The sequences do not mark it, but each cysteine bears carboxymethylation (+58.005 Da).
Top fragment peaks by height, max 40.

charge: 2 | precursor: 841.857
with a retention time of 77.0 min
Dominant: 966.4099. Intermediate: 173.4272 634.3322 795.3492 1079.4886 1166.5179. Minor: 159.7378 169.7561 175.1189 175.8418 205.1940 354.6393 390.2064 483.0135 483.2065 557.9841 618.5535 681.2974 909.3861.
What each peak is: 966.4099 y8, 1166.5179 y10, 634.3322 y5, 1079.4886 y9, 795.3492 y6, 909.3861 y7, 390.2064 y3, 175.1189 y1
ID: AGSDGESIGNCPFSQR [high]
Modified residues: only the fixed ones
Calculated mass: 1681.7002 Da
Intensity explained: 69%
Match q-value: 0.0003
Observed mass: 1681.699 Da
Order taken from the database: A1-E6, P12-F13, S14-Q15

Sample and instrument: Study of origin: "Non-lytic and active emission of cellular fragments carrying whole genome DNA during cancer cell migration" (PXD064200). Species of origin: Mus musculus. The proteins underwent trypsin digestion. What were the spectra measured on? Orbitrap Fusion.